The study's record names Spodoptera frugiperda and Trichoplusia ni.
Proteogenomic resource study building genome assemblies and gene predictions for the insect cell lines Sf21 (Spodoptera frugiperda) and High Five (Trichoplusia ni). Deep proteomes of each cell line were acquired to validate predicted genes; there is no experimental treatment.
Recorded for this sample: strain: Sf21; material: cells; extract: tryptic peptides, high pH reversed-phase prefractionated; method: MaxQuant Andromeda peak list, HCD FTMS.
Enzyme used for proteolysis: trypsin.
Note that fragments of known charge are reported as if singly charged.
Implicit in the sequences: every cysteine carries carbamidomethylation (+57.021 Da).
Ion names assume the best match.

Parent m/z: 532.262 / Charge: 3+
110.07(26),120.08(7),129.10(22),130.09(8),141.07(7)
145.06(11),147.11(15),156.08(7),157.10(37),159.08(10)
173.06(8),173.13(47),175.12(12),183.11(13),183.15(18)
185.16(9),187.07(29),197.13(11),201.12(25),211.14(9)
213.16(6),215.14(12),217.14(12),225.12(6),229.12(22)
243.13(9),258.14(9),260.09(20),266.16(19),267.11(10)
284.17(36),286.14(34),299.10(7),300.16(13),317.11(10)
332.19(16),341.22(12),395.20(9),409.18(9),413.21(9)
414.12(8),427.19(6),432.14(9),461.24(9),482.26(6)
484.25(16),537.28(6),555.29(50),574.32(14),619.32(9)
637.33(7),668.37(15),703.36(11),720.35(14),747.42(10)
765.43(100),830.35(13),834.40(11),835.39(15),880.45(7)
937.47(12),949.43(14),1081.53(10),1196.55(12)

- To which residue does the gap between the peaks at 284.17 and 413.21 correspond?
  The gap amounts to 129.04; the matching residue is glutamate (E) at residue mass 129.04.

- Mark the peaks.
  765.43  y7
555.29  y5
157.10  b2
284.17  y2
286.14  b3
187.07  int GE
110.07  Imm-H
201.12  int LD-CO
129.10  a2
229.12  int LD
260.09  int DGS
266.16  y2-H2O
183.15  int PL-CO
484.25  y4
668.37  y6
147.11  y1
300.16  int GEL
830.35  b9
215.14  int EL-CO
1196.55  y12
937.47  y9
145.06  int GS
159.08  int GE-CO
267.11  int EH
317.11  int DGSG
747.42  y7-H2O
1081.53  y11
619.32  int PLAAEH
409.18  int AAEH
395.20  y3-H2O
243.13  int EL
258.14  a3
413.21  y3
211.14  int PL
173.06  int DG
130.09  y1-NH3
880.45  y8
225.12  int EL-H2O
537.28  y5-H2O
482.26  int PLAAE

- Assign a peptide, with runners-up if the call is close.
  VGELDGSGDPLAAEHK (0.99)

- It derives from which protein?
  Solute carrier family 12 member 9 (LOC118280571, A0A9R0DXR0, Spodoptera frugiperda), residues 589 to 604; it is shared, with other genes numbering 1.

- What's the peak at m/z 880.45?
  The ion y8 accounts for m/z 880.45: the last 8 residues (DPLAAEHK), charge 1+.